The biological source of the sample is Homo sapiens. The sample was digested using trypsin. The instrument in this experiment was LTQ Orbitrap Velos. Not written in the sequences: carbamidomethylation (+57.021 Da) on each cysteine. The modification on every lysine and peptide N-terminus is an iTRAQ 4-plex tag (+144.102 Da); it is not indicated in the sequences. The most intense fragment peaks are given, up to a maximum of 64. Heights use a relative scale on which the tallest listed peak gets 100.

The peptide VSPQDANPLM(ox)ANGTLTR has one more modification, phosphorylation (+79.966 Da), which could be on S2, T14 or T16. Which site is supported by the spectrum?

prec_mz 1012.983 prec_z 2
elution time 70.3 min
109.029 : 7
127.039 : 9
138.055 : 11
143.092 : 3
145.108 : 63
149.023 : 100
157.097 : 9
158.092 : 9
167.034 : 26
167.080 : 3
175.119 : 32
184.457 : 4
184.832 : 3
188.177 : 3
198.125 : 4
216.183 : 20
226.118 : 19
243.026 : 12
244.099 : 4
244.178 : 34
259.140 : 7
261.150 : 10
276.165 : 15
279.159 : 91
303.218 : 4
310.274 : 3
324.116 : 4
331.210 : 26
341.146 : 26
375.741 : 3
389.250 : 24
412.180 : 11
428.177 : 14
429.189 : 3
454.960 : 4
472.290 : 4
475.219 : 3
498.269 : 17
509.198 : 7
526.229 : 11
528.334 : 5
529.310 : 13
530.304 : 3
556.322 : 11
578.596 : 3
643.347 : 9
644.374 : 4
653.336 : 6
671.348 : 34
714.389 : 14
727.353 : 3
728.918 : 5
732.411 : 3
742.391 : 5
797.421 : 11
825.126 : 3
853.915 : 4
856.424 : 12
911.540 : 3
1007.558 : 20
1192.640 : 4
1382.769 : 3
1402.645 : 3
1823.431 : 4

Site = T14; peptide = VSPQDANPLM(ox)ANGT(ph)LTR. With the modification on T14 there is a fit to y2 at 276.165 and y3 at 389.250; with it on T16 there is not. It is T14, and not S2, that fits b2 at 331.210, b5 at 671.348 and b7 at 856.424.

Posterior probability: 0.99
Peak identities: 145.108: whole tag | 158.092: y1-NH3 | 175.119: y1 | 216.183: a1 | 244.178: b1 | 259.140: y2-NH3 | 276.165: y2 | 303.218: a2 | 331.210: b2 | 341.146: internal PQD | 389.250: y3 | 412.180: internal PQDA | 428.177: internal SPQD | 472.290: y4-H3PO4 | 526.229: internal PQDAN | 528.334: a4 | 529.310: y5-H3PO4 | 530.304: y5-H3PO4 iso1 | 556.322: b4 | 643.347: y6-H3PO4 | 653.336: b5-H2O | 671.348: b5 | 714.389: y7-H3PO4 | 742.391: b6 | 856.424: b7